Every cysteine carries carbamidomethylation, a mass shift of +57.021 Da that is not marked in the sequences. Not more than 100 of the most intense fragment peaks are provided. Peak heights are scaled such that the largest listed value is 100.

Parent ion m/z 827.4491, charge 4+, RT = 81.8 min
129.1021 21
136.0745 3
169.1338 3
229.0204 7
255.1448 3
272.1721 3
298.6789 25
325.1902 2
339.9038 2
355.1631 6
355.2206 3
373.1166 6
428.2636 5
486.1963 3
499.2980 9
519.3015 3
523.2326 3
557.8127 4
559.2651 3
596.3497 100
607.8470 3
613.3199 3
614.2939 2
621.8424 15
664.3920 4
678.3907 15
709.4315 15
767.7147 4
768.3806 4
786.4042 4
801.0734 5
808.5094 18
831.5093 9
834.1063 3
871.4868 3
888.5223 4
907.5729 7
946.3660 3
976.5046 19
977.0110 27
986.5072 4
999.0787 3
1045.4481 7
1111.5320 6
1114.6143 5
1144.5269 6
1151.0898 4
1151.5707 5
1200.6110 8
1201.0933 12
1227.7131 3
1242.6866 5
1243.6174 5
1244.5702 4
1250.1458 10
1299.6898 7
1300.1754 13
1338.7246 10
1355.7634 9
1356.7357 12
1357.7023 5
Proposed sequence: KAAVKGYLGPEQLPDCLKGCDVVVIPAGVPR
Probability correct: 90%
Mods: only the fixed ones; Mass error: +1.4 ppm; Backbone bonds with an ion: 14 of 30; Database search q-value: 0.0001; Protein: Malate dehydrogenase, mitochondrial (MDH2, P40926); Protein positions: 74-104; Protein's organism: Homo sapiens; Observed mass: 3305.767 Da
Peak assignments: 136.0745 [Y immonium], 255.1448 [y2-NH3], 272.1721 [y2], 298.6789 [y6^2+], 355.1631 [int. PEQ], 355.2206 [y7^2+], 373.1166 [int. PDC], 428.2636 [y4], 499.2980 [y5], 557.8127 [b11^2+], 596.3497 [y6], 614.2939 [int. PDCLK], 621.8424 [b12^2+], 678.3907 [b13^2+], 709.4315 [y7], 767.7147 [b21^3+], 808.5094 [y8], 831.5093 [b8], 871.4868 [b9-NH3], 888.5223 [b9], 907.5729 [y9], 976.5046 [y18^2+], 977.0110 [y18^2+ 13C], 1114.6143 [b11], 1151.0898 [b21^2+], 1200.6110 [b22^2+], 1242.6866 [b12], 1250.1458 [b23^2+], 1299.6898 [b24^2+], 1338.7246 [y13], 1355.7634 [b13]

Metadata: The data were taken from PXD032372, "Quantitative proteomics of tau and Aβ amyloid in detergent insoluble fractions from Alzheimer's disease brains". Sample organism: Homo sapiens. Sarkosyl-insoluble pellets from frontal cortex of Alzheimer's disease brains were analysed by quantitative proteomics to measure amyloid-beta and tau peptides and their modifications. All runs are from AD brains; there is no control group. Sample conditions: material: frontal cortex; clinical group: Alzheimer's disease. Proteolytic enzyme: Lys-N. The instrument in this experiment was Orbitrap Eclipse; ions were fragmented by HCD.